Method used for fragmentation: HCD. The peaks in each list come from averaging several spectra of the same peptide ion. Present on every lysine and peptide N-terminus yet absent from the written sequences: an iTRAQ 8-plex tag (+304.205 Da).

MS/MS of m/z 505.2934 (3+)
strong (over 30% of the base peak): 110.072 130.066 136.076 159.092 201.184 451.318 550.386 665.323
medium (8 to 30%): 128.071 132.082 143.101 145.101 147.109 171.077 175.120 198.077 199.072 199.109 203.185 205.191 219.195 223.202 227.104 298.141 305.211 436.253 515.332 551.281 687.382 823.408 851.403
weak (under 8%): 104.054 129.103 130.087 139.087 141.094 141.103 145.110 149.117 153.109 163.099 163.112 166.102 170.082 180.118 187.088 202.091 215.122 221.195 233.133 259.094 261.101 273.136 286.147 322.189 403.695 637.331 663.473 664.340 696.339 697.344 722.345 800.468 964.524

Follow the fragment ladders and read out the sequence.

The 3+ precursor at m/z 505.2934 corresponds to a neutral mass of 1512.858 Da.

y ladder as read from the C-terminus, with water plus a proton (19.018) as the base:
y1 451.318: +432.300 = K(+304.21)
y2 550.386: +99.068 = V
y3 663.473: +113.087 = L/I
Gap between the last y ion and the whole peptide (MH+): 850.39 = a stretch that the mass alone does not identify

b series from the N-terminal end, starting value H+ (1.007):
b1 436.253: +435.246 = M with the terminal +304.21
b2 551.281: +115.028 = D
b3 665.323: +114.042 = N
b4 851.403: +186.080 = W
Gap between the last b ion and the whole peptide (MH+, less water): 644.45 = a stretch that the mass alone does not identify

The matched sequence, MDNWIVK, has a theoretical mass of 1512.858 Da. Note that the steps do not separate L from I.

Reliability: 99%
Marked peaks: {"y1": 451.318, "y2": 550.386, "y3": 663.473, "b1": 436.253, "b2": 551.281, "b3": 665.323, "b4": 851.403, "a3": 637.331, "a4": 823.408, "imm M": 104.054, "imm W": 159.092, "whole tag": 305.211}